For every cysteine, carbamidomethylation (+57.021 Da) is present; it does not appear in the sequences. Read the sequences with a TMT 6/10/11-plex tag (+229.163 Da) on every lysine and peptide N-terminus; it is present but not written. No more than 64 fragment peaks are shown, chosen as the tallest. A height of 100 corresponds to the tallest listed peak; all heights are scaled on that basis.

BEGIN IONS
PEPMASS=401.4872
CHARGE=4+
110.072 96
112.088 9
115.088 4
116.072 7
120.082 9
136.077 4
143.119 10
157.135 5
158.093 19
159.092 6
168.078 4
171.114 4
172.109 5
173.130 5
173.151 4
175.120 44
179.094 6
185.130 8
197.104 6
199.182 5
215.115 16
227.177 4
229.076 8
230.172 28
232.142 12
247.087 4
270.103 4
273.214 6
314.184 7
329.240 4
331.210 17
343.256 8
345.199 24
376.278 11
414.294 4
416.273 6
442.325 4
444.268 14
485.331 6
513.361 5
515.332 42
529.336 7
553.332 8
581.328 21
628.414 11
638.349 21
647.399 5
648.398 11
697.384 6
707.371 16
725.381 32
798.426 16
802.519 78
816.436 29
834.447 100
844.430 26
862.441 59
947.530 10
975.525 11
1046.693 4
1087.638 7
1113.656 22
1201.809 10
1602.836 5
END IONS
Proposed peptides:
1) DVHGSHLLLAVGR (prob. 99%)
Calculated mass: 1601.9205 Da | Share of listed intensity explained: 68% | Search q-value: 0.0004 | From protein: Dihydrolipoamide dehydrogenase (E3) (H16_B1765, Q0K0C7) | Protein's organism: Cupriavidus necator
Fragment ions: 110.072 H immonium | 112.088 R-NH3 immonium | 143.119 internal AV-CO | 157.135 internal LA-CO | 158.093 y(1)-NH3 | 171.114 internal AV | 175.120 y(1) | 185.130 internal LA | 199.182 internal LL-CO | 215.115 y(2)-NH3 | 227.177 internal LL | 230.172 intact tag | 232.142 y(2) | 314.184 y(3)-NH3 | 331.210 y(3) | 345.199 b(1) | 416.273 a(2) | 444.268 b(2) | 515.332 y(5) | 553.332 a(3) | 581.328 b(3) | 628.414 y(6) | 638.349 b(4) | 697.384 a(5) | 707.371 b(5)-H2O | 725.381 b(5) | 834.447 a(6) | 844.430 b(6)-H2O | 862.441 b(6) | 947.530 a(7) | 975.525 b(7)

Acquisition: Sample origin: Cupriavidus necator H16. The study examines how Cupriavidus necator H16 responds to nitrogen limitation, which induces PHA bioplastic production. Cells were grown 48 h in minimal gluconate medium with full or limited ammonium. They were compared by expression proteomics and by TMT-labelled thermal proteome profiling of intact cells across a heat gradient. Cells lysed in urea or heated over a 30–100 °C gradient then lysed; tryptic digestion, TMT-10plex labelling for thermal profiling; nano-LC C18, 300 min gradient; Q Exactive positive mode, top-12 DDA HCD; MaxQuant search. Experimental condition: strain: H16; material: cells. Digest: trypsin. The peptides were measured on Q Exactive. Fragment peaks have been charge-reduced to 1+ wherever their charge could be determined.